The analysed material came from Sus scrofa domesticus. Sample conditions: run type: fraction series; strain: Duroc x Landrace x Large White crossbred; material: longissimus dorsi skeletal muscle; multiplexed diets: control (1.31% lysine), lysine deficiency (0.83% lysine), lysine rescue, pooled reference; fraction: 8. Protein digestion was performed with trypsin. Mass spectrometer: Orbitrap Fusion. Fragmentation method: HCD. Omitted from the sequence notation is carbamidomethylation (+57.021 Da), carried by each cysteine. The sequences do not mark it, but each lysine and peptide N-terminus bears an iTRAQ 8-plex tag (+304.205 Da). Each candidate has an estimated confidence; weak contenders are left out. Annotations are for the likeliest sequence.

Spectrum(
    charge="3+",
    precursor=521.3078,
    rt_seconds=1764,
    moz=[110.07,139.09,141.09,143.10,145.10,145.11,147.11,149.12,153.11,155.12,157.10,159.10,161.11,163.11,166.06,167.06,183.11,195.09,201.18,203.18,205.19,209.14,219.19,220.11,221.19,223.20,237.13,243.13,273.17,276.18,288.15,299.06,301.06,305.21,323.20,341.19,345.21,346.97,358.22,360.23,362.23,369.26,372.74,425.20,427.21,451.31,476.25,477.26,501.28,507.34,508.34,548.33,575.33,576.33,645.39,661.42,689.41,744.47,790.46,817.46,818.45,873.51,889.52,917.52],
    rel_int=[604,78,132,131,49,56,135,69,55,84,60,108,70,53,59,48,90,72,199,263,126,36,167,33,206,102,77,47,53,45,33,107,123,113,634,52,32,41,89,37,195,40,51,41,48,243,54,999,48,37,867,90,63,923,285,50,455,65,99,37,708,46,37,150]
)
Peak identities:
mz,ion
110.07,immonium H
195.09,internal-HG
209.14,internal-VH-CO
237.13,internal-VH
243.13,internal-IE
323.20,y3++
362.23,b1
372.74,y4++
451.31,y1
477.26,b2
508.34,y2
548.33,a3
576.33,b3
645.39,y3
661.42,a4
689.41,b4
744.47,y4
790.46,a5
818.45,b5
873.51,y5
889.52,a6
917.52,b6
Best candidate: GDVIEVHGK (99%)
Modified residues: only the fixed ones; Theoretical neutral mass: 1560.9085 Da; Precursor error: -4.4 ppm; Explained intensity: 66%; Precursor neutral mass: 1560.902 Da; Termini: one end was not made by the enzyme; Order not shown by the fragments: none